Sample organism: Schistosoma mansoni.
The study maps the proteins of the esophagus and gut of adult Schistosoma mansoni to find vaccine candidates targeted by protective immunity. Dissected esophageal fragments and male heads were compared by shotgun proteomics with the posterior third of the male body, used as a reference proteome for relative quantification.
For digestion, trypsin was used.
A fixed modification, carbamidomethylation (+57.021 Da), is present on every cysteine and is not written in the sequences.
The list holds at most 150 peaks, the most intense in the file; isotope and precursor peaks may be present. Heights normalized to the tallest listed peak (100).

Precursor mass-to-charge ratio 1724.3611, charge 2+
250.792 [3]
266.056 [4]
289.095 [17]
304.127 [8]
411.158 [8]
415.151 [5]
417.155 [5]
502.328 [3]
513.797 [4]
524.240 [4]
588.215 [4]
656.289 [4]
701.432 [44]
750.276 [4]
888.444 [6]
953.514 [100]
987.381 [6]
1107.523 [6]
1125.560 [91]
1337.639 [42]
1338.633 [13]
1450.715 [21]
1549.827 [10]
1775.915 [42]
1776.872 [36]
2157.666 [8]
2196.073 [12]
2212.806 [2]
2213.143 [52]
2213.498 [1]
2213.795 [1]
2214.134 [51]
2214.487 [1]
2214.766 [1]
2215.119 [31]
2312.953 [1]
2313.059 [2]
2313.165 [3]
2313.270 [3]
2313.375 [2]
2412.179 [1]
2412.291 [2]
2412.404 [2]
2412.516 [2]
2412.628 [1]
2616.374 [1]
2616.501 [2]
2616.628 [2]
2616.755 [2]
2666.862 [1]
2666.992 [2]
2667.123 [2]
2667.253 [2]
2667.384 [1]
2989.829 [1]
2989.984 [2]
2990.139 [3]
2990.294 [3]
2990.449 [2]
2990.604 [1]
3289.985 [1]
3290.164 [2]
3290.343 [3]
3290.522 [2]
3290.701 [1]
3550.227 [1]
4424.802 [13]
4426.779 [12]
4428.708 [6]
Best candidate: YASICQQNGLVPIVEPEVLPDGDHDLLTAQR
Probability correct: 90%
Elemental formula: C150H239N41O50S | Error: -1.8 ppm | Bonds covered: 8 of 30 | Organism: Schistosoma mansoni | Residues whose order the peaks leave open: Y1-L10, V11-E15, P16-E17, P20-D21, G22-D23, H24-D25, L26-R31
Fragment ions:
m/z 701.432: y6
m/z 953.514: y8
m/z 1125.560: y10
m/z 1337.639: y12
m/z 1450.715: y13
m/z 1549.827: y14
m/z 1775.915: y16
m/z 888.444: y16^2
m/z 2313.165: y21
m/z 304.127: b3-H2O
m/z 289.095: CQ internal
m/z 417.155: CQQ internal
m/z 1338.633: y12 13C